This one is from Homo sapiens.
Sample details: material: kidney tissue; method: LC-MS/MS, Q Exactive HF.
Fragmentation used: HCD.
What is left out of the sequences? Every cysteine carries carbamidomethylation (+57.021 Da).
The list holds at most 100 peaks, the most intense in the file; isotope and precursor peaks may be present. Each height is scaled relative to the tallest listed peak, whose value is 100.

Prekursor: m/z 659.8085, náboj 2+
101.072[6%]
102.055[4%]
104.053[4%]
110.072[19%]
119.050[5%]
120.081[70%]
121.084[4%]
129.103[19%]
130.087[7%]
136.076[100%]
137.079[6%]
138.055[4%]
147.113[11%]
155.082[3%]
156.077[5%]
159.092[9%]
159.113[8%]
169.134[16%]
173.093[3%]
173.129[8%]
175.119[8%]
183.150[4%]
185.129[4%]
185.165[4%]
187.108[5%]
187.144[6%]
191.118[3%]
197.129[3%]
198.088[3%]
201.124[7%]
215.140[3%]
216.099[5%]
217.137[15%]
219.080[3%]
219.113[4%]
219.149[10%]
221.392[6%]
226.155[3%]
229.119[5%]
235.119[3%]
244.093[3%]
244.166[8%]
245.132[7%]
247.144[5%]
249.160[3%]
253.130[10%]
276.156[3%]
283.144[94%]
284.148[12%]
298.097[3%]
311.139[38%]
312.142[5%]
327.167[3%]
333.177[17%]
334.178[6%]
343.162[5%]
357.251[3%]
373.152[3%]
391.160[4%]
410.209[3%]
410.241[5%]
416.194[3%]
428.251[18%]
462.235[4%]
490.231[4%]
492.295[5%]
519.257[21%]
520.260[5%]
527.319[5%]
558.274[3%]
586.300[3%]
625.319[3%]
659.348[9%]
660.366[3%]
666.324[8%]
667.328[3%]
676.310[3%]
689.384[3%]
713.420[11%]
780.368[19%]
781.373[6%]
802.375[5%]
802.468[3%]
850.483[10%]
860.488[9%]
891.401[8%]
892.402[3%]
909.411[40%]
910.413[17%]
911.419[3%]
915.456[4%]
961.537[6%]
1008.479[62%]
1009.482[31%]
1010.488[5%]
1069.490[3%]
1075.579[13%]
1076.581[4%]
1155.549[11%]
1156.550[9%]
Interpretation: YFVENFWGEK [0.99]
PTMs: none
Molecular formula: C65H83N13O17
Monoisotopic mass: 1317.6030 Da
Explained intensity: 68%
Species: Homo sapiens
Precursor neutral mass: 1317.602 Da
Stretches of unproven order: none
Fragment ions: immonium E (102.055), immonium F (120.081), immonium F M+1 (121.084), y1-H2O (129.103), y1-NH3 (130.087), immonium Y (136.076), immonium Y M+1 (137.079), y1 (147.113), immonium W (159.092), internal VE-CO (201.124), internal EN-CO (216.099), internal FV-CO (219.149), internal VE (229.119), internal EN (244.093), internal FV (247.144), y2 (276.156), a2 (283.144), a2 M+1 (284.148), b2 (311.139), b2 M+1 (312.142), y3 (333.177), y3 M+1 (334.178), internal VEN (343.162), internal WGE (373.152), internal ENF (391.160), b3 (410.209), internal FVEN (490.231), y4 (519.257), y4 M+1 (520.260), y5 (666.324), y5 M+1 (667.328), y6 (780.368), y6 M+1 (781.373), y7-H2O (891.401), y7-H2O M+1 (892.402), y7 (909.411), y7 M+1 (910.413), y7 M+2 (911.419), y8 (1008.479), y8 M+1 (1009.482), y8 M+2 (1010.488), y9 (1155.549), y9 M+1 (1156.550)